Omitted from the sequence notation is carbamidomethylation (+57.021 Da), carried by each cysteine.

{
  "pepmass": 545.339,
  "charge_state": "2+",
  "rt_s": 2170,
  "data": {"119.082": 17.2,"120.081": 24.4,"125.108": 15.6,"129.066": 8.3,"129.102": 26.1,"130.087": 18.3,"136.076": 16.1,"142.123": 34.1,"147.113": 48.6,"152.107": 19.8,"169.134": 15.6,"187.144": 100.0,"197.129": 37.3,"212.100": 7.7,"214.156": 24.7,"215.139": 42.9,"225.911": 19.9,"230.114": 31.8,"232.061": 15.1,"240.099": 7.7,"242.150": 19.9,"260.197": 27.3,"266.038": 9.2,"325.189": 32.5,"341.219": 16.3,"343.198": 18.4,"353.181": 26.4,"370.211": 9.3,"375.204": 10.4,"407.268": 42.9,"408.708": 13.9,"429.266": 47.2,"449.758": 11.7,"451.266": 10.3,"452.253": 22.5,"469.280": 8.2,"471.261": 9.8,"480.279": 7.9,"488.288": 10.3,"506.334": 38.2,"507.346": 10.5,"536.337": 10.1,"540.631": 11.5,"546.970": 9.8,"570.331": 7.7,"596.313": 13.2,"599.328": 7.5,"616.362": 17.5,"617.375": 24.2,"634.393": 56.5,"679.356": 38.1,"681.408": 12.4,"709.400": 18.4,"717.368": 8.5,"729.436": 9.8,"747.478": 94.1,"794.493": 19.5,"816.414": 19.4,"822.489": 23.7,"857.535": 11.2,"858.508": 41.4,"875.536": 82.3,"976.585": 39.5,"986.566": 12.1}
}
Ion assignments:
| m/z | ion |
|---|---|
| 147.113 | y1 +K |
| 260.197 | y2 +L |
| 407.268 | y3 +F |
| 506.334 | y4 +V |
| 634.393 | y5 +Q |
| 747.478 | y6 +I |
| 875.536 | y7 +Q |
| 976.585 | y8 +T |
| 215.139 | b2 +LT |
| 343.198 | b3 +Q |
| 129.102 | y1-18 |
| 130.087 | y1-17 |
| 858.508 | y7-17 |
| 480.279 | y8-17(2+) |
| 197.129 | b2-18 |
| 325.189 | b3-18 |
| 187.144 | a2 |
| 536.337 | prec-18(2+) |
| 214.156 | QI-28 internal |
| 230.114 | TQ internal |
| 242.150 | QI internal |
| 341.219 | IQV internal |
| 370.211 | QIQ internal |
| 375.204 | QVF internal |
| 469.280 | QIQV internal |
| 488.288 | IQVF internal |
| 120.081 | imm F |
Shortlist: {"LTQIQVFLK": "99%"}
Chemical formula: C52H88N12O13; Order taken from the database: none

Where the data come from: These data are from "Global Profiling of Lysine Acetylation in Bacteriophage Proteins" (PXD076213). The protein sample was treated with trypsin for digestion. Note that the data were acquired on Q Exactive HF with HCD fragmentation.